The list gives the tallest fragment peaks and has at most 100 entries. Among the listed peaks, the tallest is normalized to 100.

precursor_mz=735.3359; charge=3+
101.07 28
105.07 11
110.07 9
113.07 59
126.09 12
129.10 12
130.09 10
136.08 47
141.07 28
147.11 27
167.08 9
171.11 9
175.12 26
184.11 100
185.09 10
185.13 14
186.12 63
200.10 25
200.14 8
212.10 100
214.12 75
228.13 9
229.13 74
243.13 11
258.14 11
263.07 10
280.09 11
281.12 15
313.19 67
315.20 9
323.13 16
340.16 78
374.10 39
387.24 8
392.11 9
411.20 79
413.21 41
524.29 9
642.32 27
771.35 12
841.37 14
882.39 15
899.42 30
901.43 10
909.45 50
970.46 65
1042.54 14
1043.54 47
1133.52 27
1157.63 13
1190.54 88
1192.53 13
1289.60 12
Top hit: (+26.02)-NAQAIEDM(+15.99)VGYAQETQHEK
Estimated confidence: 90%
Runners-up: -
Calculated mass: 2202.9852 Da
Error: +0.3 ppm
Share of listed intensity explained: 68%
Bonds covered: 14 of 18
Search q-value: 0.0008
Source protein: 26S proteasome non-ATPase regulatory subunit 1 (PSMD1, Q99460)
Species: Homo sapiens
Observed mass: 2202.986 Da
Peak labels: imm. Q at 101.07, imm. H at 110.07, a1 at 113.07, y1-H2O at 129.10, y1-NH3 at 130.09, imm. Y at 136.08, b1 at 141.07, y1 at 147.11, a2 at 184.11, int AI at 185.13, int AQ at 200.10, b2 at 212.10, int IE at 243.13, y2-H2O at 258.14, int DM(+15.99) at 263.07, int QAI at 313.19, b3-NH3 at 323.13, b3 at 340.16, int EDM(+15.99)-H2O at 374.10, int EDM(+15.99) at 392.11, b4 at 411.20, y3 at 413.21, b5 at 524.29, y5 at 642.32, y6 at 771.35, y7-NH3 at 882.39, y7 at 899.42, y8 at 970.46, y9 at 1133.52, y10 at 1190.54, y11 at 1289.60

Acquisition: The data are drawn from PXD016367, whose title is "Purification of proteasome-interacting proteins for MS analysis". The biological source of the sample is Homo sapiens. The study screens for proteins that interact with the proteasome in human HCT116 cells. Cells with an endogenous PSMD6-EGFP-3xFLAG knock-in and untagged wild-type cells were formaldehyde cross-linked, and proteasome complexes were affinity-purified with anti-FLAG beads for LC-MS/MS, with wild type as the background control. The sample: strain: HCT116; material: cells; genotype: PSMD6-EGFP-3xFLAG knock-in (homozygous); treatment: formaldehyde cross-linking 0.2%; extract: anti-FLAG pull-down, FLAG peptide elution. Digestion was done with trypsin. The measurements used Q Exactive as the mass spectrometer and HCD for fragmentation.